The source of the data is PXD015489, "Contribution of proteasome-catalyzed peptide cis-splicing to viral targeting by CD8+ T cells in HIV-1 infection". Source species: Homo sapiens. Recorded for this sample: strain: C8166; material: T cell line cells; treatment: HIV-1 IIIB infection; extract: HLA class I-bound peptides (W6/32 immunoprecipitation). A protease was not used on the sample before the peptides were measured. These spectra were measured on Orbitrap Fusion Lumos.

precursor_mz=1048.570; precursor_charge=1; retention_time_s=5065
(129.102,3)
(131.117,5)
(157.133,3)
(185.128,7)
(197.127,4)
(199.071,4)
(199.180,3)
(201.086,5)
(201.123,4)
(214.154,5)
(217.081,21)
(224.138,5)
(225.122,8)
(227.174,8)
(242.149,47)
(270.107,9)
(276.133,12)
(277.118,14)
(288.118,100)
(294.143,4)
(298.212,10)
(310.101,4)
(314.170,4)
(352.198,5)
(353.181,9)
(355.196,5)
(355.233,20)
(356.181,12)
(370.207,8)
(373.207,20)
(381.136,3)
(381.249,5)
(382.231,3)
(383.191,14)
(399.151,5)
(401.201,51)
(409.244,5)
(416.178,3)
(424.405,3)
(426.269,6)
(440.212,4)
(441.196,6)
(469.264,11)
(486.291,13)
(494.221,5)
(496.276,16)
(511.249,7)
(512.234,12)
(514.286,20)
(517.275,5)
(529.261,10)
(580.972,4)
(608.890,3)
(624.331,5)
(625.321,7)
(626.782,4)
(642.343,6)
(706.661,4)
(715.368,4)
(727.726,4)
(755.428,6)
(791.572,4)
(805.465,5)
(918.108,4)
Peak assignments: b2 = 217.081, y2-H2O = 276.133, b3 = 288.118, y2 = 294.143, int ALL = 298.212, int EAL = 314.170, int LLQ = 355.233, int QLQ = 370.207, a4 = 373.207, b4-H2O = 383.191, b4 = 401.201, int ALLQ = 426.269, a5 = 486.291, b5-H2O = 496.276, b5 = 514.286, y4-H2O = 517.275, b6-H2O = 624.331, b6-NH3 = 625.321, b6 = 642.343, b7 = 755.428
Call: SEALLQLQF, probability 0.99
Theoretical neutral mass: 1047.5601 Da | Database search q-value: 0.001 | Precursor neutral mass: 1047.563 Da | Residues whose order the peaks leave open: S1-E2, Q8-F9